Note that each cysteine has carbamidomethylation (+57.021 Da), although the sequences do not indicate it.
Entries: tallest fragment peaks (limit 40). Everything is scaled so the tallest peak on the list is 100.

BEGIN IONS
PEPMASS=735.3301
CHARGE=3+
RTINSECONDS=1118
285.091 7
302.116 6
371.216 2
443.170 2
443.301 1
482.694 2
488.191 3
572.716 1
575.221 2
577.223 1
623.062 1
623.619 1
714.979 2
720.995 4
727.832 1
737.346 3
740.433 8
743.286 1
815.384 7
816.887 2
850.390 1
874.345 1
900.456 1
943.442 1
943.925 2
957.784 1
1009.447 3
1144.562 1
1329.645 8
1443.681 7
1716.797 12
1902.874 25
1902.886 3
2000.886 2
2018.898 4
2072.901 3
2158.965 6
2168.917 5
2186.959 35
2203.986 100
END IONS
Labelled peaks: 443.301 [y4+] | 740.433 [y7+ +PAE] | 900.456 [y8+ +C] | 1329.645 [y12+] | 1443.681 [y13+ +N] | 815.384 [y14++ +W] | 1716.797 [y15+ +S] | 1902.886 [y16+ +W] | 1009.447 [y17++ +D] | 302.116 [b2+ +WD] | 488.191 [b3+ +W] | 575.221 [b4+ +S] | 850.390 [y15-NH3++] | 943.442 [y16-NH3++] | 2000.886 [y17-NH3+] | 743.286 [b5-H2O+] | 2203.986 [p+]
Candidates, best first:
1) WDWSWNSVNECPAEKPAK 99%
Elemental formula: C99H138N26O30S | Intensity explained: 60% | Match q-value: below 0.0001 | Organism: Akkermansia muciniphila | Neutral mass: 2202.968 Da | Stretches of unproven order: S7-E10, P12-E14, K15-K18

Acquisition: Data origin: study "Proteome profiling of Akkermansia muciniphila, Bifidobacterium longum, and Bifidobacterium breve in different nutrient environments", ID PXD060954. The biological material was derived from Akkermansia muciniphila ATCC BAA-835. Peptides were generated by digestion with trypsin. Which instrument? timsTOF Pro.